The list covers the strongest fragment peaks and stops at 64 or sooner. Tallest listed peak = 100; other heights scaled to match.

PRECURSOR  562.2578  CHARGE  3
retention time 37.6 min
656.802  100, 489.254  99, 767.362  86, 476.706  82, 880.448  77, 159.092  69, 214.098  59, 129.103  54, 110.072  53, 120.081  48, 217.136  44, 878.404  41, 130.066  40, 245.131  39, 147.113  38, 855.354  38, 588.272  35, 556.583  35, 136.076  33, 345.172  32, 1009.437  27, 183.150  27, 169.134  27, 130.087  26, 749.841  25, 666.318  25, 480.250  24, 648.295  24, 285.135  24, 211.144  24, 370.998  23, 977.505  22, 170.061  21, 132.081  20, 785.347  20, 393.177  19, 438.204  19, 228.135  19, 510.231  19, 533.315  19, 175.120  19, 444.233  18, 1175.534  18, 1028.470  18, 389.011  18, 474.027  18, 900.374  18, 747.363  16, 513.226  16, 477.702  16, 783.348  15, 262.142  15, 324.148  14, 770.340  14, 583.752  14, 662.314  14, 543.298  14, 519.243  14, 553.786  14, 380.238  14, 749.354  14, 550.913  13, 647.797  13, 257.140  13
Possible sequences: {"WWHFKDHEEQDK": 0.99}
Modifications: none | Elemental formula: C78H101N21O22 | Calculated mass: 1683.7430 Da | Error: +5.1 ppm | Backbone bonds with an ion: 9 of 11 | Species: Homo sapiens | Neutral mass: 1683.752 Da | Order not shown by the fragments: H7-E8, E9-Q10
Peak identities: 110.072 is immonium H; 120.081 is immonium F; 129.103 is y1-H2O; 130.087 is y1-NH3; 147.113 is y1; 159.092 is immonium W; 262.142 is y2; 345.172 is a2; 393.177 is y6²⁺; 438.204 is y10³⁺; 510.231 is b3; 519.243 is y4; 556.583 is p-NH3³⁺; 588.272 is y9²⁺; 647.797 is y10-H2O²⁺; 656.802 is y10²⁺; 749.841 is y11²⁺; 785.347 is y6; 900.374 is y7; 1028.470 is y8; 1175.534 is y9

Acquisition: Species of origin: Homo sapiens. Ions fragmented via HCD.